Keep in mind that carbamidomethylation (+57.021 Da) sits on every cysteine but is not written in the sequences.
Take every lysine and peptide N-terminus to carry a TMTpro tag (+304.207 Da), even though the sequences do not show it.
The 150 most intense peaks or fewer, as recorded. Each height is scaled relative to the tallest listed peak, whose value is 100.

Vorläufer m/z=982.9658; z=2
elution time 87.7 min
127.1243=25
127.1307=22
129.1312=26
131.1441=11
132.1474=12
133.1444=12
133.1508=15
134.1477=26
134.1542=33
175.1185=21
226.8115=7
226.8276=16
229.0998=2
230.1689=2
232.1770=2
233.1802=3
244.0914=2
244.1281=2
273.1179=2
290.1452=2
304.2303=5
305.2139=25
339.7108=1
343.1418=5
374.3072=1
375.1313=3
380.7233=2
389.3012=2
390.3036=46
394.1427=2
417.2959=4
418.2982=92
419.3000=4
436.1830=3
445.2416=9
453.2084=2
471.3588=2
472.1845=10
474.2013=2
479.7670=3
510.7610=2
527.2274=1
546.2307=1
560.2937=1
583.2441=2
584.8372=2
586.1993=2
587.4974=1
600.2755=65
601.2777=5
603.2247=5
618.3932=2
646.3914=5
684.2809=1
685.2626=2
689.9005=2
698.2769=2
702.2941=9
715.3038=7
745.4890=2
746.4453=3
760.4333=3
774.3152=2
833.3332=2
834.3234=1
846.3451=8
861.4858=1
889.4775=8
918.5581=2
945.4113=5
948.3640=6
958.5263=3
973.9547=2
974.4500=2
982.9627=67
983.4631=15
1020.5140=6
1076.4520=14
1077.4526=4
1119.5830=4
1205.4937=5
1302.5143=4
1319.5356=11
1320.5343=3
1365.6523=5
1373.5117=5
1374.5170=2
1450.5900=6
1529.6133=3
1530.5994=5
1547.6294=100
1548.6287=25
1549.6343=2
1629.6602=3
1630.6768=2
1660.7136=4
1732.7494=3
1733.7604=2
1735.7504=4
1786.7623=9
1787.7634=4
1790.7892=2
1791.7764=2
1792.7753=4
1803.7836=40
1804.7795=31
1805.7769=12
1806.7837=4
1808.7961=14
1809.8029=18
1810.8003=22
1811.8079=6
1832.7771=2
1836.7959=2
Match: LPMNEMVMDFYDR
ID confidence: 99%
Modifications: only the fixed ones; Precursor error: +0.2 ppm; Intensity explained: 73%; Cleavages seen: 11 of 12; From protein: Elongation factor 4 (lepA, P60930); Residues: 448-460; Observed mass: 1963.917 Da; Stretches of unproven order: P2-M3
Assigned peaks: 127.12 reporter ion, 127.13 reporter ion, 129.13 reporter ion, 131.14 reporter ion, 132.15 reporter ion, 133.14 reporter ion, 133.15 reporter ion, 134.15 reporter ion, 134.15 reporter ion, 175.12 y1, 229.10 PM internal, 244.09 NE internal, 273.12 y2-NH3, 290.15 y2, 305.21 cleaved tag, 343.14 PMN internal, 375.13 MNE internal, 390.30 a1, 394.14 MDF internal, 418.30 b1, 419.30 b1 isotope, 436.18 y3-NH3, 453.21 y3, 472.18 PMNE internal, 474.20 NEMV internal, 583.24 y4-NH3, 600.28 y4, 601.28 y4 isotope, 603.22 PMNEM internal, 618.39 a3, 646.39 b3, 698.28 y5-NH3, 702.29 PMNEMV internal, 715.30 y5, 760.43 b4, 774.32 y12^2, 846.35 y6, 861.49 a5, 889.48 b5, 945.41 y7, 973.95 parent-H2O^2, 974.45 parent-NH3^2, 982.96 parent^2, 983.46 parent^2 isotope, 1020.51 b6, 1076.45 y8, 1077.45 y8 isotope, 1119.58 b7, 1205.49 y9, 1302.51 y10-NH3, 1319.54 y10, 1320.53 y10 isotope, 1365.65 b9, 1529.61 y12-H2O, 1530.60 y12-NH3, 1547.63 y12, 1548.63 y12 isotope, 1549.63 y12 2nd isotope

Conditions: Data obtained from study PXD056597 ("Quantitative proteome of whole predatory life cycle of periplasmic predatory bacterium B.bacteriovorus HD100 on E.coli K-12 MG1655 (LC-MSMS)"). organism=Bdellovibrio bacteriovorus HD100. Conditions of this sample: strain: HD100 and K-12 MG1655; material: cell pellet; genotype: wild type; medium: Ca/HEPES buffer. Digestion was done with trypsin. Mass spectrometer: Orbitrap Fusion Lumos.